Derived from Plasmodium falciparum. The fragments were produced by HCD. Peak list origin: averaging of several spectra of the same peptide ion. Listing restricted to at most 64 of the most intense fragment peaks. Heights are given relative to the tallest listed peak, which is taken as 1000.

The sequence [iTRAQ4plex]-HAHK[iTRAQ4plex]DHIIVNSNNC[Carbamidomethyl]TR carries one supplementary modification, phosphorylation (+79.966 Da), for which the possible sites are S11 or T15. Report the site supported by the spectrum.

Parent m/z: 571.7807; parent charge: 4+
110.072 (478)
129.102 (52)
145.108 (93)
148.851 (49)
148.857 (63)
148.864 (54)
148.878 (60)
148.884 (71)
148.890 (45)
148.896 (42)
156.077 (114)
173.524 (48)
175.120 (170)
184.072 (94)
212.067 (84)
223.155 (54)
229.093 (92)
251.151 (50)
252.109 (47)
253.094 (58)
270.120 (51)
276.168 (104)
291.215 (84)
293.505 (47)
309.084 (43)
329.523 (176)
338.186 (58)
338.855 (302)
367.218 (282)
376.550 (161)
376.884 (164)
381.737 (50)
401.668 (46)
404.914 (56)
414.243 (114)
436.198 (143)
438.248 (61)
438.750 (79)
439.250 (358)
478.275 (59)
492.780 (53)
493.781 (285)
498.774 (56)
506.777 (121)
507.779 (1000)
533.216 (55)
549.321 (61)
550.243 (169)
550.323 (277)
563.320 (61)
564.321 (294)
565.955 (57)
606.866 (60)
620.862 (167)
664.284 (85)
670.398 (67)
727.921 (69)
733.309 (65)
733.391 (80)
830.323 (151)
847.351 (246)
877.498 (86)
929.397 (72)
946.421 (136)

S11 fits y2 at 276.168, y3 at 436.198 and y4 at 550.243; the alternative, T15, fails to. The peptide is [iTRAQ4plex]-HAHK[iTRAQ4plex]DHIIVNS[Phospho]NNC[Carbamidomethyl]TR; the site is S11.

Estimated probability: 99%
Interpreted peaks: imm H 110.072 | intact tag 145.108 | y1 175.120 | int(HI-CO) 223.155 | int(NN) 229.093 | int(HI) 251.151 | int(DH) 253.094 | y2 276.168 | b6+++ 338.855 | b7+++ 376.550 | b7+++ iso1 376.884 | b4++ 381.737 | b8+++ 414.243 | y3 436.198 | b5++ 439.250 | b6-H2O++ 498.774 | b6++ 507.779 | y4-NH3 533.216 | y4 550.243 | b7++ 564.321 | b8++ 620.862 | y5 664.284 | b9++ 670.398 | y6-H3PO4 733.309 | y7-H3PO4 847.351 | b5 877.498 | y8-H3PO4 946.421